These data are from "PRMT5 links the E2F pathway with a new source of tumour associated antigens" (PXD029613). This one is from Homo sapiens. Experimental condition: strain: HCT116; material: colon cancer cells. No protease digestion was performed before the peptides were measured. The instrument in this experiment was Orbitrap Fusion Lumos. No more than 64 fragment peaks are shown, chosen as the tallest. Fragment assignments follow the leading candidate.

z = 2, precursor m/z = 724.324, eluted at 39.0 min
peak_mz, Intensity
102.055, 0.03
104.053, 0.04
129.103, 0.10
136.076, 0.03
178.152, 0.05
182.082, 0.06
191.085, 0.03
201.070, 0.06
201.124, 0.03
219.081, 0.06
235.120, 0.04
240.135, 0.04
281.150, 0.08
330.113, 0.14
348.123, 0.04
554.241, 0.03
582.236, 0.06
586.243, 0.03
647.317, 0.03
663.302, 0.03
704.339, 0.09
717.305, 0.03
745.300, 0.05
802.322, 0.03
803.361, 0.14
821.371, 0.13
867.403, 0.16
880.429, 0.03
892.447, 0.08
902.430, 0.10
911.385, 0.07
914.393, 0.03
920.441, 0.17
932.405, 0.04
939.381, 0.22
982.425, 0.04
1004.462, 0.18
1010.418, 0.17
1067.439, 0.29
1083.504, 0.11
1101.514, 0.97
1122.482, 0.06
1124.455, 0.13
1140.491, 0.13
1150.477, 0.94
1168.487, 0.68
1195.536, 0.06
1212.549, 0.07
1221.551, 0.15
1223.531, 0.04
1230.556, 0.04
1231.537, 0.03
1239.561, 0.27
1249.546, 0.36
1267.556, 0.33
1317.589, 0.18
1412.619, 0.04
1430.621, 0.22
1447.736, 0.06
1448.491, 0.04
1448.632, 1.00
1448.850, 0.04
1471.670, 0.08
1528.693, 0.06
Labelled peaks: 219.081 -> b2+ +MS, 348.123 -> b3+ +E, 582.236 -> b5+ +PH, 745.300 -> b6+ +Y, 802.322 -> b7+ +G, 939.381 -> b8+ +H, 1010.418 -> b9+ +A, 1067.439 -> b10+ +G, 1168.487 -> b11+ +T, 1267.556 -> b12+ +V, 201.070 -> b2-H2O+, 330.113 -> b3-H2O+, 1150.477 -> b11-H2O+, 1249.546 -> b12-H2O+, 191.085 -> a2+, 554.241 -> a5+, 717.305 -> a6+, 911.385 -> a8+, 982.425 -> a9+, 1140.491 -> a11+, 1239.561 -> a12+, 663.302 -> internal PHYGHA, 102.055 -> immonium E, 104.053 -> immonium M, 136.076 -> immonium Y
First choice: MSEPHYGHAGTVY-[Amidated]
Estimated confidence: 0.99
Mods: amidation on the C-terminus
Molecular formula: C64H90N18O19S
Calculated mass: 1446.6350 Da
Cleavages seen: 10 of 12
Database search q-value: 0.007